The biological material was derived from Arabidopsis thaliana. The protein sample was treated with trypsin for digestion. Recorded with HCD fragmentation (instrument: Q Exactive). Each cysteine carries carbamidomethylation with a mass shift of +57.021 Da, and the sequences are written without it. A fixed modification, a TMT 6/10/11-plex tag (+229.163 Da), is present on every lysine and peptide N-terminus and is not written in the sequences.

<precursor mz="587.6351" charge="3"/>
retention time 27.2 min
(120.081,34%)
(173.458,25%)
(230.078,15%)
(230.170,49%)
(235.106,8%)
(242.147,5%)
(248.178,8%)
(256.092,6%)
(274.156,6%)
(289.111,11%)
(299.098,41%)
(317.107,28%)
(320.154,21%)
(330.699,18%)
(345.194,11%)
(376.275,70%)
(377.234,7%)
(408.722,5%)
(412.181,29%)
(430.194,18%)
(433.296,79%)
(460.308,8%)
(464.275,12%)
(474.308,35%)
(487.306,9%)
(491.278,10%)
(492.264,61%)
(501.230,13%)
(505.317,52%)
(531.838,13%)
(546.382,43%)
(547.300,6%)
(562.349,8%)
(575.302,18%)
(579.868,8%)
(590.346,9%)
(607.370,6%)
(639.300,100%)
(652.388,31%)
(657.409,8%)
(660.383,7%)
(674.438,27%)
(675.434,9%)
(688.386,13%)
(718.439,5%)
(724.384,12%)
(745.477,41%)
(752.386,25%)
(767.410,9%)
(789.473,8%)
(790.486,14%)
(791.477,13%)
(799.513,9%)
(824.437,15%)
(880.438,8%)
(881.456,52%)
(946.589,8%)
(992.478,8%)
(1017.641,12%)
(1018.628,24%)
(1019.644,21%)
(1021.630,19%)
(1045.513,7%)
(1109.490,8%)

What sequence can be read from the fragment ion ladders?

At charge 3+, a precursor m/z of 587.6351 gives a neutral mass of 1759.883 Da.

Beginning at water plus a proton (19.018), read the y ions from the C-terminus:
y1 376.275: +357.257 = K(+229.16)
y2 505.317: +129.042 = E
y3 652.388: +147.071 = F
y4 767.410: +115.022 = D
y5 824.437: +57.027 = G
y6 881.456: +57.019 = G
The last y ion falls 879.43 short of MH+, which corresponds to a gap of unknown composition

Start at 1.007 (a proton) and follow the b series from the N-terminus:
b1 345.194: +344.187 = D with the terminal +229.16
b2 492.264: +147.070 = F
b3 639.300: +147.036 = M(+15.99)
b4 752.386: +113.086 = L/I
b5 880.438: +128.052 = Q

The match is DFM(ox)IQGGDFEK (calculated mass 1759.886 Da). Caveat: nothing in these steps tells L from I.

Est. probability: 99%
Peak identities: {"b3": 639.300, "y1": 376.275, "b2": 492.264, "y2": 505.317, "y6": 881.456, "tag ion": 230.170, "Imm-F": 120.081, "y3": 652.388, "b4": 752.386, "b3-CH4SO": 575.302, "internal GGD": 230.078, "y5": 824.437, "b4-CH4SO": 688.386, "a2": 464.275, "a4": 724.384, "b1": 345.194, "y2-H2O": 487.306, "y4": 767.410, "y7-NH3": 992.478, "b5": 880.438, "b8-CH4SO": 1045.513}